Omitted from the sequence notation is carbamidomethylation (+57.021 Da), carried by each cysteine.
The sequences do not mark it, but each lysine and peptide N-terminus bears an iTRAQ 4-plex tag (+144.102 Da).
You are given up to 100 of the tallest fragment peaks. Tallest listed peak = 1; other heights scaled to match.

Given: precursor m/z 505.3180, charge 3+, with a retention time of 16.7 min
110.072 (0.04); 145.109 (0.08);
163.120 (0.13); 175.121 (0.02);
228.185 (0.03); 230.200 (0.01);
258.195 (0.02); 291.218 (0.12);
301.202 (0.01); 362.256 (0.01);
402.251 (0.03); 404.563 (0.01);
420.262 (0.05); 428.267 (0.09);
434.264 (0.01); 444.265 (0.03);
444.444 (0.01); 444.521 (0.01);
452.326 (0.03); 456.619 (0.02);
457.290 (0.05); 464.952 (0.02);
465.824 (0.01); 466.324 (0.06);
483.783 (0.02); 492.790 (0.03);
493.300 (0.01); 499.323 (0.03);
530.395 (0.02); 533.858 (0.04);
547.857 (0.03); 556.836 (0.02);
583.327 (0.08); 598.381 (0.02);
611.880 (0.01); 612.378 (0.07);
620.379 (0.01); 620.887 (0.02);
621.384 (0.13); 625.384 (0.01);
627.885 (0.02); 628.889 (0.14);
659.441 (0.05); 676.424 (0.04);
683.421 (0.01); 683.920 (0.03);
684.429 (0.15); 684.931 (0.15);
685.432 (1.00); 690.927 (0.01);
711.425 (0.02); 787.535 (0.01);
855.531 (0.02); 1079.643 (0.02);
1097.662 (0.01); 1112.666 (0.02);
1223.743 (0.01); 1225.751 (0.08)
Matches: {"LKEKYEK": "firm"}
Chemical formula: C59[13C]12H120N14[15N]4O17
Mass error: -2.7 ppm
Share of listed intensity explained: 27%
Bonds covered: 6 of 6
Labelled peaks: [(230.200, "a1"), (258.195, "b1"), (291.218, "y1"), (402.251, "y2-H2O"), (420.262, "y2"), (428.267, "y4 2+"), (466.324, "b4 2+"), (483.783, "y5-H2O 2+"), (492.790, "y5 2+"), (499.323, "prec-H2O 3+"), (530.395, "b2"), (547.857, "b5 2+"), (583.327, "y3"), (612.378, "b6 2+"), (620.379, "y6-NH3 2+"), (628.889, "y6 2+"), (659.441, "b3"), (855.531, "y4"), (1223.743, "b6")]

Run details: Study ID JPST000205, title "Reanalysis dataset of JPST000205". This sample is of Homo sapiens origin. Proteins were cut into peptides with trypsin. Spectra from LTQ Orbitrap Velos.